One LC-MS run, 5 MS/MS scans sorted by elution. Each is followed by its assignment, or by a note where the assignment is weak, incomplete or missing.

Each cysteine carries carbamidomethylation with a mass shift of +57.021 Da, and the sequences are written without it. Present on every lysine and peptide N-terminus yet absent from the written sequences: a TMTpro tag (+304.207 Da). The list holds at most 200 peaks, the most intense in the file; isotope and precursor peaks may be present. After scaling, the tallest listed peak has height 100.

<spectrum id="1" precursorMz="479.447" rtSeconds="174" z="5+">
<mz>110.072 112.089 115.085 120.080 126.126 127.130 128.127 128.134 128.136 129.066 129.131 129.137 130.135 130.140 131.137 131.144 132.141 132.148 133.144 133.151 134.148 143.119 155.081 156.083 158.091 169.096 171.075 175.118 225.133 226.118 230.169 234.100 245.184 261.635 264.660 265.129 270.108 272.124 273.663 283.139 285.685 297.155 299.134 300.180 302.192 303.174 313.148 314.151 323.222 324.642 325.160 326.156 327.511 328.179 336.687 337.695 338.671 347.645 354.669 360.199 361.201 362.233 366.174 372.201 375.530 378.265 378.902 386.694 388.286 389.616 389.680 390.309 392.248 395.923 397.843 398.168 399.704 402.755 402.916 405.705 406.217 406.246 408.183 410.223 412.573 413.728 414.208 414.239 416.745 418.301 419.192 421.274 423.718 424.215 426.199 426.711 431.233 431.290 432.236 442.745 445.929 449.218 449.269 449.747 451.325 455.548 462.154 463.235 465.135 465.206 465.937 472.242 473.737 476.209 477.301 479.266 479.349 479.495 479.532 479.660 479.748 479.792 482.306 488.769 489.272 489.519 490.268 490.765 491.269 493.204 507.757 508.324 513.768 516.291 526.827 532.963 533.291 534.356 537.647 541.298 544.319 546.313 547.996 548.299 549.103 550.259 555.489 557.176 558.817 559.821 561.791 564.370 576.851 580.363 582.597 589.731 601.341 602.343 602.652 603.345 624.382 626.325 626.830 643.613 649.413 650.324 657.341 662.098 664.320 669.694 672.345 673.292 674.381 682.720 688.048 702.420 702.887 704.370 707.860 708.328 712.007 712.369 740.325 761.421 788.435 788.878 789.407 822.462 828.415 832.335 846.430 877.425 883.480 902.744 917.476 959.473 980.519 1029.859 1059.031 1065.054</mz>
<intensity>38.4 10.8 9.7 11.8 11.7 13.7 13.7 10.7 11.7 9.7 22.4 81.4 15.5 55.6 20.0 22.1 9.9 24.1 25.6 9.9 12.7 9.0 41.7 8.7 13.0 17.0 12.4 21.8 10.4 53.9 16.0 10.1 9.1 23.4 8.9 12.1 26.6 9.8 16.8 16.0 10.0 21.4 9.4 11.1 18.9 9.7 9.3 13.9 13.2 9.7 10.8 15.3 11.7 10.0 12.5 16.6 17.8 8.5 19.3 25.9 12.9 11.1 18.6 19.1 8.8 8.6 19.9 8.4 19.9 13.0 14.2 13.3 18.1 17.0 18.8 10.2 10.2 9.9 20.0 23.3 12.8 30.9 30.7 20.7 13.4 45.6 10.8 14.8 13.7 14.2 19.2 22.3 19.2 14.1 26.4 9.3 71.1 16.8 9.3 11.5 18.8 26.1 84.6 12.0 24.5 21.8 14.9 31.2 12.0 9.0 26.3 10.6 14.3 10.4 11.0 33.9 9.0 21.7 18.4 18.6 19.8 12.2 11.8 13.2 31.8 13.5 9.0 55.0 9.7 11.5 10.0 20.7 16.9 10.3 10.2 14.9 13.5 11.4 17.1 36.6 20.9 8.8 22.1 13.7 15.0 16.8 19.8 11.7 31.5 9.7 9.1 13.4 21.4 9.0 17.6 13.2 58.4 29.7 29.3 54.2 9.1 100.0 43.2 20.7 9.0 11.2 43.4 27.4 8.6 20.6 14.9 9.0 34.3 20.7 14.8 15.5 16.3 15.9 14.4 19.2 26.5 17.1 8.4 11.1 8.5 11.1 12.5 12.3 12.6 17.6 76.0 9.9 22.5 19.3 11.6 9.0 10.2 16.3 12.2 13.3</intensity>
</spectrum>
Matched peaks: {"175.118": "y1 +R", "303.174": "y2 +Q", "360.199": "y3 +G", "431.233": "y4 +A", "544.319": "y5 +I", "601.341": "y6 +G", "413.728": "y8^2 +PQ", "883.480": "y9 +G", "980.519": "y10 +P", "490.765": "y10^2", "541.298": "y11^2 +T", "626.325": "y13^2 +P(ox)G", "362.233": "b1 +G", "449.269": "b2 +S", "546.313": "b3 +P", "603.345": "b4 +G", "674.381": "b5 +A", "789.407": "b6 +D", "846.430": "b7 +G", "158.091": "y1-NH3", "414.208": "y4-NH3", "712.369": "y7-NH3", "828.415": "b7-H2O", "421.274": "a2", "226.118": "PGA internal", "270.108": "DGP internal", "272.124": "P(ox)GT internal", "283.139": "GPQ internal", "297.155": "PAGA internal", "299.134": "GAP(ox)G internal", "313.148": "SPGA internal", "398.168": "PGADG internal", "426.199": "P(ox)GTPG internal", "126.126": "tag reporter", "127.130": "tag reporter", "128.127": "tag reporter", "128.134": "tag reporter", "128.136": "tag reporter", "129.131": "tag reporter", "129.137": "tag reporter", "130.135": "tag reporter", "130.140": "tag reporter", "131.137": "tag reporter", "131.144": "tag reporter", "132.141": "tag reporter", "132.148": "tag reporter", "133.144": "tag reporter", "133.151": "tag reporter", "134.148": "tag reporter", "361.201": "y3 M+1", "432.236": "y4 M+1", "491.269": "y10^2 M+1", "602.343": "y6 M+1", "626.830": "y13^2 M+1"}
Assignment: GSPGADGPAGAP(ox)GTPGPQGIAGQR (moderate, 65%); else GSPGADGPAGAPGTP(ox)GPQGIAGQR (very low, 5%); else something else (very low, 30%)
Same sequence; the site is what is uncertain.

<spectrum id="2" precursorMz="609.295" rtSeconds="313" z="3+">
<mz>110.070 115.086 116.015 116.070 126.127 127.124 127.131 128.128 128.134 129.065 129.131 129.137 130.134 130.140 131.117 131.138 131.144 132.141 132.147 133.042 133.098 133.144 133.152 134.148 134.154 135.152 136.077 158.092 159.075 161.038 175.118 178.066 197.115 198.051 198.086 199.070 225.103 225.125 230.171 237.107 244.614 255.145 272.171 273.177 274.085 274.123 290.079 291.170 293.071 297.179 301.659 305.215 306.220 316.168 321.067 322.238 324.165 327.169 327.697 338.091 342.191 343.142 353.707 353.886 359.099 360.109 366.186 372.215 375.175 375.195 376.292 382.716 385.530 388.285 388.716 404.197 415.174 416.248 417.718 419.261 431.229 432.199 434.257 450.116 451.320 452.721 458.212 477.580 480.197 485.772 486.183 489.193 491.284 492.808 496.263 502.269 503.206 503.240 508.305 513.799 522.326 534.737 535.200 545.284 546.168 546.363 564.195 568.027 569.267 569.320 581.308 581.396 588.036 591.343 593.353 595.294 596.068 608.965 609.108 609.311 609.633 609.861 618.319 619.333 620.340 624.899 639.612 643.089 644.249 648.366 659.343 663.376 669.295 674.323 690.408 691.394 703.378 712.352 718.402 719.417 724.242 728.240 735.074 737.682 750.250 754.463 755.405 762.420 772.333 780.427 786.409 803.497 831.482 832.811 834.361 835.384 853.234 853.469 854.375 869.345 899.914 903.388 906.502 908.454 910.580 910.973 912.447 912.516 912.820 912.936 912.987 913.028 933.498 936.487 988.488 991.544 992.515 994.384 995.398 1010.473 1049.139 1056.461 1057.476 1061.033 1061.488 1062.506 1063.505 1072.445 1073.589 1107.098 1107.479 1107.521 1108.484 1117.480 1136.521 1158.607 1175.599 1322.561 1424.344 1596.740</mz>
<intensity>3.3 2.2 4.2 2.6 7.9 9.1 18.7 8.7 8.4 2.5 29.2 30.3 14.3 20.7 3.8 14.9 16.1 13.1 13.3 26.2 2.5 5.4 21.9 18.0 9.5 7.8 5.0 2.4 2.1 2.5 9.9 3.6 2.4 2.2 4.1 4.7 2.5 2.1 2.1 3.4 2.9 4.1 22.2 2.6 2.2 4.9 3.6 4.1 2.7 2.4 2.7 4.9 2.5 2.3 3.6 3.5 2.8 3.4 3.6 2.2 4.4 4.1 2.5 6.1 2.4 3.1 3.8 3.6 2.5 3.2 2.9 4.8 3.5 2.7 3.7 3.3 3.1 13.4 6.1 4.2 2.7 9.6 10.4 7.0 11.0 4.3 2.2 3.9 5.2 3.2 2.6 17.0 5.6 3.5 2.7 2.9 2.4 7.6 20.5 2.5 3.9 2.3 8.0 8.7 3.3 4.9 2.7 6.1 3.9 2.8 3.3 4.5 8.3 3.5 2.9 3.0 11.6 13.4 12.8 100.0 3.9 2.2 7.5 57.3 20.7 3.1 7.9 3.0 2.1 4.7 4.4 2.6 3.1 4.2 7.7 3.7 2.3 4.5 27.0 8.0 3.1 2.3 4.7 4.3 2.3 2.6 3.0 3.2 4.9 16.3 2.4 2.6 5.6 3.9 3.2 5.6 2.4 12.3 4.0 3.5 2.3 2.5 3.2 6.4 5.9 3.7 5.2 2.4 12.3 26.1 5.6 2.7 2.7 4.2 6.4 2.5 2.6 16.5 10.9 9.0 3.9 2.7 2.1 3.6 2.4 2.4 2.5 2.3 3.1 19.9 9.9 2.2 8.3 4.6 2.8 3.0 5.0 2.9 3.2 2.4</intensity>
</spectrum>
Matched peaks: {"175.118": "y1 +R", "272.171": "y2 +P", "432.199": "y3 +C", "545.284": "y4 +L", "674.323": "y5 +E", "834.361": "y6 +C", "994.384": "y7 +C", "1107.479": "y8 +L", "434.257": "b1 +E", "491.284": "b2 +G", "619.333": "b3 +Q", "718.402": "b4 +V", "831.482": "b5 +L", "158.092": "y1-NH3", "255.145": "y2-NH3", "415.174": "y3-NH3", "591.343": "a3", "690.408": "a4", "912.936": "parent^2", "133.042": "imm C(cam)", "305.215": "intact tag", "126.127": "tag reporter", "127.124": "tag reporter", "127.131": "tag reporter", "128.128": "tag reporter", "128.134": "tag reporter", "129.131": "tag reporter", "129.137": "tag reporter", "130.134": "tag reporter", "130.140": "tag reporter", "131.138": "tag reporter", "131.144": "tag reporter", "132.141": "tag reporter", "132.147": "tag reporter", "133.144": "tag reporter", "133.152": "tag reporter", "134.148": "tag reporter", "134.154": "tag reporter", "135.152": "tag reporter", "273.177": "y2 M+1", "620.340": "b3 M+1", "1108.484": "y8 M+1"}
Assignment: EGQVLCCELCPR selected as M+1 (very high, 99%)

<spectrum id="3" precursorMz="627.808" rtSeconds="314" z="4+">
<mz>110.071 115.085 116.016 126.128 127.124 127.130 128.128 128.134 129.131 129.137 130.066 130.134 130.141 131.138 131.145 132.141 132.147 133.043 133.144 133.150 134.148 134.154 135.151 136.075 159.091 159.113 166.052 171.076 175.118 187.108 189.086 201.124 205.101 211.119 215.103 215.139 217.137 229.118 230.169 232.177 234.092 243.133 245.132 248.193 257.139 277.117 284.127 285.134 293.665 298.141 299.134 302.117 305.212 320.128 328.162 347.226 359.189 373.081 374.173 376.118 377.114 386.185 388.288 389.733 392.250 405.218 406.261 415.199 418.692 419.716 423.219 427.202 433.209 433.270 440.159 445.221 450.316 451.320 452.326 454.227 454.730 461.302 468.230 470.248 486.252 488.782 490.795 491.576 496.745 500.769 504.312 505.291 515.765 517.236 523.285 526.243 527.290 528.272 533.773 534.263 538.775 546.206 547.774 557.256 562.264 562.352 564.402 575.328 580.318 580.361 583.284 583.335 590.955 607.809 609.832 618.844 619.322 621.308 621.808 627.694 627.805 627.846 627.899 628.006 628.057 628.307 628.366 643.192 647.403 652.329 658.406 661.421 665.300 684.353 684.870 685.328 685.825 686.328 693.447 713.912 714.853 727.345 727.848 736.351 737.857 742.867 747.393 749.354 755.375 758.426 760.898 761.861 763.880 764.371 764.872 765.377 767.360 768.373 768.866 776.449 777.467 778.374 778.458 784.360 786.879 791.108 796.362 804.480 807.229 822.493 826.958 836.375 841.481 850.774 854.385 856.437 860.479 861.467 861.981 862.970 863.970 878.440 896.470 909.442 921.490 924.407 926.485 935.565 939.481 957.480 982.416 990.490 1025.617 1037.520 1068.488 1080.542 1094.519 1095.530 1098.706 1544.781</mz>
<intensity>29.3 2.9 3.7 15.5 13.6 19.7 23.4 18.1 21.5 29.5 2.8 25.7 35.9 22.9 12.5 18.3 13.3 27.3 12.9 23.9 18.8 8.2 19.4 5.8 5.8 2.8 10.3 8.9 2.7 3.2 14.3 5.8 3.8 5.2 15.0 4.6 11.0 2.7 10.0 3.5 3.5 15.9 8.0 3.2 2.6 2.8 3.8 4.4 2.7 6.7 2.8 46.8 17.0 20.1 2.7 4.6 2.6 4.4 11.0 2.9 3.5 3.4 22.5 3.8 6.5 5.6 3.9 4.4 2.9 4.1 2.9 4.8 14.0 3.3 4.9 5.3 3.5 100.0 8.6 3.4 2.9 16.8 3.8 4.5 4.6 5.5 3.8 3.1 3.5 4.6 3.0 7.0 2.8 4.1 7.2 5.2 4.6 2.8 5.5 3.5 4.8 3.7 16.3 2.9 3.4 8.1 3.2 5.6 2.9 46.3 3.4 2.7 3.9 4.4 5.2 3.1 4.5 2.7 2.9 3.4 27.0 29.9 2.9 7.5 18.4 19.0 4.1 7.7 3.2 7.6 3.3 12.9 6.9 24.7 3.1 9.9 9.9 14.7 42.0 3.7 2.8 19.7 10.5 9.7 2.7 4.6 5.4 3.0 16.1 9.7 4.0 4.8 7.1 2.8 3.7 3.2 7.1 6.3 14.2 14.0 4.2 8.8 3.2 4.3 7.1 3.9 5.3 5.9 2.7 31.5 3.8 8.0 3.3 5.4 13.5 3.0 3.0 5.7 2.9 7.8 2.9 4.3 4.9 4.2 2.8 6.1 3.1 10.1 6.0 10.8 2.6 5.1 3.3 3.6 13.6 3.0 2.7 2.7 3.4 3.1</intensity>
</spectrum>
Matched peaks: {"451.320": "y1 +K", "564.402": "y2 +I", "661.421": "y3 +D(-h2o)", "776.449": "y4 +D", "1037.520": "y6 +TC", "406.261": "b1 +T", "684.353": "b3 +YD", "856.437": "b5 +AT", "957.480": "b6 +T", "547.774": "b7^2 +H", "621.308": "b8^2 +F", "685.825": "b9^2 +E", "736.351": "b10^2 +T", "786.879": "b11^2 +T", "924.407": "b13^2 +CD", "758.426": "y4-H2O", "767.360": "y10-H2O^2", "939.481": "b6-H2O", "538.775": "b7-H2O^2", "727.345": "b10-H2O^2", "627.805": "parent^4", "373.081": "CDD(-h2o) internal", "377.114": "TCD internal", "386.185": "THF internal", "110.071": "imm H", "133.043": "imm C(cam)", "136.075": "imm Y", "305.212": "intact tag", "126.128": "tag reporter", "127.124": "tag reporter", "127.130": "tag reporter", "128.128": "tag reporter", "128.134": "tag reporter", "129.131": "tag reporter", "129.137": "tag reporter", "130.134": "tag reporter", "130.141": "tag reporter", "131.138": "tag reporter", "131.145": "tag reporter", "132.141": "tag reporter", "132.147": "tag reporter", "133.144": "tag reporter", "133.150": "tag reporter", "134.148": "tag reporter", "134.154": "tag reporter", "135.151": "tag reporter", "452.326": "y1 M+1", "621.808": "b8^2 M+1", "686.328": "b9^2 M+1", "727.848": "b10-H2O^2 M+1"}
Assignment: TYDATTHFETTCDD(-h2o)IK (high, 85%); else something else (very low, 15%)

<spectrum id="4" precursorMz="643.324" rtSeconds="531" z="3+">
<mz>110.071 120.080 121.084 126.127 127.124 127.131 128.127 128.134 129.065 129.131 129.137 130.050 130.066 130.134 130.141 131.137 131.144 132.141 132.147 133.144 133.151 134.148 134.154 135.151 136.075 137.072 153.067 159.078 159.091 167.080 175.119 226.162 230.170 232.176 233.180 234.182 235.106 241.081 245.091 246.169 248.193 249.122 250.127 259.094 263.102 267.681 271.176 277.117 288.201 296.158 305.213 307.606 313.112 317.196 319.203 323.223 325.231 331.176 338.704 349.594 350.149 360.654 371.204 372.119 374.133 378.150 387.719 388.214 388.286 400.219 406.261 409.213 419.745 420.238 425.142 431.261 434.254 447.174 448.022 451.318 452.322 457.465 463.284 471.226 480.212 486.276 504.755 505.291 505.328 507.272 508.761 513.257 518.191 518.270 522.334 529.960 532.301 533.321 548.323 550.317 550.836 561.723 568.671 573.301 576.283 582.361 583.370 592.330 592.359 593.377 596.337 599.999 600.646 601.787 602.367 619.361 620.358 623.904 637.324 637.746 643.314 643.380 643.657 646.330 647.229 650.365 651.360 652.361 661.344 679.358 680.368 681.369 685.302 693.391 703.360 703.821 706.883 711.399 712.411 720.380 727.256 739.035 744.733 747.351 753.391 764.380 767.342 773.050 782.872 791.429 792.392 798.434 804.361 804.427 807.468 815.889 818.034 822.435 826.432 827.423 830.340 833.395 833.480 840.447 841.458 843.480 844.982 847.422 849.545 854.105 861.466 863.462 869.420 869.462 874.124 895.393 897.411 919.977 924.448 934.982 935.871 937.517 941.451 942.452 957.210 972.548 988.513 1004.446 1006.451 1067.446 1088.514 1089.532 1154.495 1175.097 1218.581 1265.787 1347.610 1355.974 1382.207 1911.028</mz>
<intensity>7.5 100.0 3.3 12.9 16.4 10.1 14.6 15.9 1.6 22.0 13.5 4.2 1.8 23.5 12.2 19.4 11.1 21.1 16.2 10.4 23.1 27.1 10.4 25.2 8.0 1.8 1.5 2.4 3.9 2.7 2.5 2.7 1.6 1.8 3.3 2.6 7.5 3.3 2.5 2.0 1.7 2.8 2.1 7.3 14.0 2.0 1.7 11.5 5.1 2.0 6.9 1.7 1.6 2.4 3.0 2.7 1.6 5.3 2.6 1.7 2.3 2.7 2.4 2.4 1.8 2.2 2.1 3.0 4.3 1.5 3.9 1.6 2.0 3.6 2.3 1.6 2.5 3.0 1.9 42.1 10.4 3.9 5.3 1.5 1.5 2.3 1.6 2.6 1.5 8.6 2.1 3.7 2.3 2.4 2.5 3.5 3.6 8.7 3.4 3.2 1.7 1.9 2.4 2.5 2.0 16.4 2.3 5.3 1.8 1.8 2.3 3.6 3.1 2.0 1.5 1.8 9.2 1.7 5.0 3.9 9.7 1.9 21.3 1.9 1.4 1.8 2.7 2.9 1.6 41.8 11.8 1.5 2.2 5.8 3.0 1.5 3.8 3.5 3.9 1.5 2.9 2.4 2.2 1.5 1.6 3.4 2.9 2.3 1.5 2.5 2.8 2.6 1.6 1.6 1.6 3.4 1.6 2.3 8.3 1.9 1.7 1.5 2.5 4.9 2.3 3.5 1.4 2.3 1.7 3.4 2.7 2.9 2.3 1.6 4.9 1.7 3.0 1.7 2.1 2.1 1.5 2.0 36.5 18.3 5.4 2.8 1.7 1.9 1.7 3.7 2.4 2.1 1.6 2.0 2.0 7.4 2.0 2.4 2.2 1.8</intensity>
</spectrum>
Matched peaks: {"451.318": "y1 +K", "226.162": "y1^2", "582.361": "y2 +M", "711.399": "y3 +E", "840.447": "y4 +E", "406.261": "b1 +T", "463.284": "b2 +G", "550.317": "b3 +S", "679.358": "b4 +E", "826.432": "b5 +F", "941.451": "b6 +D", "1088.514": "b7 +F", "693.391": "y3-H2O", "822.435": "y4-H2O", "532.301": "b3-H2O", "661.344": "b4-H2O", "651.360": "a4", "798.434": "a5", "637.324": "parent-H2O^3", "235.106": "FD-CO internal", "241.081": "EE-H2O internal", "249.122": "EF-CO internal", "259.094": "EE internal", "263.102": "FD internal", "277.117": "EF internal", "120.080": "imm F", "305.213": "intact tag", "126.127": "tag reporter", "127.124": "tag reporter", "127.131": "tag reporter", "128.127": "tag reporter", "128.134": "tag reporter", "129.131": "tag reporter", "129.137": "tag reporter", "130.134": "tag reporter", "130.141": "tag reporter", "131.137": "tag reporter", "131.144": "tag reporter", "132.141": "tag reporter", "132.147": "tag reporter", "133.144": "tag reporter", "133.151": "tag reporter", "134.148": "tag reporter", "134.154": "tag reporter", "135.151": "tag reporter", "121.084": "imm F M+1", "452.322": "y1 M+1", "942.452": "b6 M+1"}
Assignment: TGSEFDFEEMK (very high, 99%)

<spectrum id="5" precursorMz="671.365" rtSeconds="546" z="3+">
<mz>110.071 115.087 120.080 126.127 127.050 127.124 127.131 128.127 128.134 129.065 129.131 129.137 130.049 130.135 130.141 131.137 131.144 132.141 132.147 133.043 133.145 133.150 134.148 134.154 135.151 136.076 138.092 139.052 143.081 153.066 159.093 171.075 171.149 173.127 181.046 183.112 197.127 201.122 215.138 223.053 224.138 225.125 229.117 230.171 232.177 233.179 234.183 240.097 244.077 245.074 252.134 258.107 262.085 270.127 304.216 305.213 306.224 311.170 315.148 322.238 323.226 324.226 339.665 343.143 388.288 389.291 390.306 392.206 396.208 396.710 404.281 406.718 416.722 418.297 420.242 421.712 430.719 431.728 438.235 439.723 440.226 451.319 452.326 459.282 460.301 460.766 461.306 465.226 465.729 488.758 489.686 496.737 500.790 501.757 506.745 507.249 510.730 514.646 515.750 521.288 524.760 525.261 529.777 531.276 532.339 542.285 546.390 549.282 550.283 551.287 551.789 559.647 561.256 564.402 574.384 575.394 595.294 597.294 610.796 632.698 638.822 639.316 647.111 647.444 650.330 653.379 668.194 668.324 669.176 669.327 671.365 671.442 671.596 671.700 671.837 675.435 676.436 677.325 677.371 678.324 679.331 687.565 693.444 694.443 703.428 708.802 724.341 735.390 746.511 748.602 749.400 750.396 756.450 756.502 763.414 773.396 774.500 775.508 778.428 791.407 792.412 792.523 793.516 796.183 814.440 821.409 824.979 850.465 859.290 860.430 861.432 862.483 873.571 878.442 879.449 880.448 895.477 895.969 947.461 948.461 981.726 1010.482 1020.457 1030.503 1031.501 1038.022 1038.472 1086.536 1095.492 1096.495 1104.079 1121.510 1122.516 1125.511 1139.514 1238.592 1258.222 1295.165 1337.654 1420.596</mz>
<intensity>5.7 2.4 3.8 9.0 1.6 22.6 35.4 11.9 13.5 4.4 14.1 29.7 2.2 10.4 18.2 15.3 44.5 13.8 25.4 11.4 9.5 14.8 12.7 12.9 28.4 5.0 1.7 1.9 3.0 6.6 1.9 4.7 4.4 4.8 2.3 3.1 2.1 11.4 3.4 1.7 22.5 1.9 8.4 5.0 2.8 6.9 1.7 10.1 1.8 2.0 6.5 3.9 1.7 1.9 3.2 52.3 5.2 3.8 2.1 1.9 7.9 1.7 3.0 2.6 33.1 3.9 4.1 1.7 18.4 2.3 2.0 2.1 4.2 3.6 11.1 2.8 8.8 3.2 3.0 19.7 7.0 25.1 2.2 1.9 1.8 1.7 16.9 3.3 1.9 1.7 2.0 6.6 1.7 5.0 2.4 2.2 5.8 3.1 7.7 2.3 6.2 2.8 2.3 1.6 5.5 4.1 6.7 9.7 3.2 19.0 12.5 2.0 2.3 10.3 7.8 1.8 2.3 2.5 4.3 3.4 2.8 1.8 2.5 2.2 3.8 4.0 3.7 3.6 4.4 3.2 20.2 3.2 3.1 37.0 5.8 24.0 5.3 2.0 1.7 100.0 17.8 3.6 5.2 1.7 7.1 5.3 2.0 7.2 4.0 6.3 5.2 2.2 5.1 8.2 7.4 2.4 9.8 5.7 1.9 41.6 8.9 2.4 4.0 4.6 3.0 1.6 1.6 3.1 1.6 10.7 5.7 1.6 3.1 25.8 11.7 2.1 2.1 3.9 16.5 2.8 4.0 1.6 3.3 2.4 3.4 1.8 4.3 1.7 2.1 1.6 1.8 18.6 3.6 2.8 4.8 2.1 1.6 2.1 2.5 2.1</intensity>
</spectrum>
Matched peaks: no ion series assigned
Assignment: none found

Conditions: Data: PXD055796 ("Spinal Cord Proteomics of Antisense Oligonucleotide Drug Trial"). Source organism: Homo sapiens. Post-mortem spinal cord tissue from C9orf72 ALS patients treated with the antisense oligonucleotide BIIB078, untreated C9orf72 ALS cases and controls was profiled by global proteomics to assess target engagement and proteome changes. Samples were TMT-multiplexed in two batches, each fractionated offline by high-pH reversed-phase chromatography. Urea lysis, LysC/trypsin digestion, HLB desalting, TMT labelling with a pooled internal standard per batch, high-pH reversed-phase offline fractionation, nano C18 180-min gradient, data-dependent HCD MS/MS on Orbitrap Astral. The digestion used trypsin. Instrument: Orbitrap Astral (fragmentation by HCD).